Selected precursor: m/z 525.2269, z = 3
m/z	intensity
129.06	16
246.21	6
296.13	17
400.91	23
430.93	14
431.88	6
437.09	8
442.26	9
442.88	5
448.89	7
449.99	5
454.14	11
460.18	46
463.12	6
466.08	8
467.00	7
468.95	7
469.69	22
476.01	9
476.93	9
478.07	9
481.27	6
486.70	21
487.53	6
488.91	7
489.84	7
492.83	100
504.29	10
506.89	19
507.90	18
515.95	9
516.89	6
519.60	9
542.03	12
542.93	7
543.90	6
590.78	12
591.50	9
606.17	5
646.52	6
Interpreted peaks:
mz,ion
246.21,y2
504.29,y4
400.91,y7++
590.78,y10++
469.69,y12+++
442.26,y8-H3PO4++
542.03,y10-H3PO4++
296.13,b3-H3PO4
486.70,b9-H3PO4++
492.83,prec-H3PO4+++
519.60,prec-H2O+++
Peptide: S[Phospho]PEAKT[Phospho]PAKEEAR [0.99]
Modifications: phosphorylation on S1 and phosphorylation on T6
Monoisotopic mass: 1572.6586 Da
Bond coverage: 5 of 12
Protein match: Neurofilament heavy polypeptide (NEFH, P12036)
Protein's organism: Homo sapiens

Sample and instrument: Sample source (organism): Homo sapiens. Conditions of this sample: material: fresh frozen brain tissue; clinical group: normal brain. The instrument used was Orbitrap Fusion Lumos. Low-resolution MS/MS; allow 0.5 m/z on fragment masses.